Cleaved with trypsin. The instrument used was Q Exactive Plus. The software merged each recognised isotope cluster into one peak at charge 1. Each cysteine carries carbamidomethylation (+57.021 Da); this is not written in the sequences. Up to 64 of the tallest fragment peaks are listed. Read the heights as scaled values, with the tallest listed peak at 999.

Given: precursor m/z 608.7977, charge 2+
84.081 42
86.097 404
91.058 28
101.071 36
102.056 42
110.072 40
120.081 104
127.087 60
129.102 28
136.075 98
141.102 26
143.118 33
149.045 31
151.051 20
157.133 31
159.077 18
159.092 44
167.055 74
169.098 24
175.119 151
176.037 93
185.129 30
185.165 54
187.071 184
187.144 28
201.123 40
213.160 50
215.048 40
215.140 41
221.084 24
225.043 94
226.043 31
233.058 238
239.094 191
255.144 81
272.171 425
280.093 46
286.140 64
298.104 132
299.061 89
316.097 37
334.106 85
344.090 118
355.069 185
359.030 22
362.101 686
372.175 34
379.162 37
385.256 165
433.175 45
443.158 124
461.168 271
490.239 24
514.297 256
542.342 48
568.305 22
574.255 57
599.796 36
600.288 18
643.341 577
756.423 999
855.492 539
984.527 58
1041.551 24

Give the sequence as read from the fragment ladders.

The precursor has m/z 608.7977 and charge 2+, which gives a neutral mass of 1215.581 Da.

Reading the y ions from the C-terminus, with water plus a proton (19.018) as the start:
y1 175.119: +156.101 = R
y2 272.171: +97.052 = P
y3 385.256: +113.085 = L/I
y4 514.297: +129.041 = E
y5 643.341: +129.044 = E
y6 756.423: +113.082 = L/I
y7 855.492: +99.069 = V
y8 984.527: +129.035 = E
y9 1041.551: +57.024 = G
Between the last y ion and the whole peptide (MH+): 175.04 = M(+15.99) with the terminal +27.99

We read the b series from the N-terminus, starting from a proton (1.007):
b1 176.037: +175.030 = M(+15.99) with the terminal +27.99
b2 233.058: +57.021 = G
b3 362.101: +129.043 = E
b4 461.168: +99.067 = V
b5 574.255: +113.087 = L/I

We match the spectrum to [Formyl]-M[Oxidation]GEVLEEIPR, calculated mass 1215.581 Da. Telling L from I takes more than these masses.

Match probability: 90%
Fragment assignments: 175.119 is y(1)+; 272.171 is y(2)+; 385.256 is y(3)+; 514.297 is y(4)+; 643.341 is y(5)+; 756.423 is y(6)+; 855.492 is y(7)+; 984.527 is y(8)+; 1041.551 is y(9)+; 176.037 is b(1)+; 233.058 is b(2)+; 362.101 is b(3)+; 461.168 is b(4)+; 574.255 is b(5)+; 255.144 is y(2)-NH3+; 215.048 is b(2)-H2O+; 298.104 is b(3)-CH4SO+; 344.090 is b(3)-H2O+; 443.158 is b(4)-H2O+; 334.106 is a(3)+; 433.175 is a(4)+; 599.796 is precursor-H2O++; 600.288 is precursor-NH3++; 159.077 is internal-GE-CO; 185.165 is internal-VL-CO; 187.071 is internal-GE; 213.160 is internal-VL; 286.140 is internal-GEV; 372.175 is internal-LEE; 86.097 is Imm-L/I; 102.056 is Imm-E